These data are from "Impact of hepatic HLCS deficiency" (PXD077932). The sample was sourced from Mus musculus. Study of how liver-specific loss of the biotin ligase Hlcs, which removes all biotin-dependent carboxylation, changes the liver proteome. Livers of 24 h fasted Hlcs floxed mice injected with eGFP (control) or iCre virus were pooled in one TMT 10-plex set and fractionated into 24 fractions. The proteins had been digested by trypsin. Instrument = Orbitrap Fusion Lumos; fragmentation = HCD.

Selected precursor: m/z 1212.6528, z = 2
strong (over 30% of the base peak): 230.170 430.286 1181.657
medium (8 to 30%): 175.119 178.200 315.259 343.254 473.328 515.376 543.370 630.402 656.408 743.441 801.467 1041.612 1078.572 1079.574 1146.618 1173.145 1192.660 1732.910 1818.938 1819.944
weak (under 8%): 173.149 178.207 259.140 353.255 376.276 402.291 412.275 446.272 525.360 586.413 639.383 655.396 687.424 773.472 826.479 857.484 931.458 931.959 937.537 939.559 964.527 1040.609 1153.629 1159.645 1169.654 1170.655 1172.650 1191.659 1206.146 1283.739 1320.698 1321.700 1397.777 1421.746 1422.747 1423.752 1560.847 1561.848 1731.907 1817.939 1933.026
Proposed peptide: [TMT6plex]-LSISGNYNLETLM[Oxidation]SPLGITR (prob. 0.99)
Chemical formula: C103[13C]4H179N26[15N]O34S
Precursor error: -0.9 ppm
Share of listed intensity explained: 58%
Cleavages seen: 15 of 19
From protein: Alpha-1-antitrypsin 1-5 (Serpina1e, Q00898)
Position in protein: 309-328
Species: Mus musculus
Residues the ladder does not order: L12-M13, P15-L16, G17-T19
Matched peaks: 175.119 y1, 230.170 intact tag, 259.140 y2-NH3, 315.259 a1, 343.254 b1, 402.291 a2, 412.275 b2-H2O, 430.286 b2, 446.272 y4, 515.376 a3, 525.360 b3-H2O, 543.370 b3, 630.402 b4, 639.383 y6-NH3, 656.408 y6, 687.424 b5, 743.441 y7, 773.472 a6, 801.467 b6, 826.479 y8-CH4SO, 939.559 y9-CH4SO, 964.527 b7, 1040.609 y10-CH4SO, 1078.572 b8, 1079.574 b8 isotope, 1169.654 y11-CH4SO, 1170.655 y11-CH4SO isotope, 1191.659 b9, 1192.660 b9 isotope, 1320.698 b10, 1321.700 b10 isotope, 1421.746 b11, 1422.747 b11 isotope, 1423.752 b11 2nd isotope, 1817.939 y17-CH4SO, 1818.938 y17-CH4SO isotope, 1819.944 y17-CH4SO 2nd isotope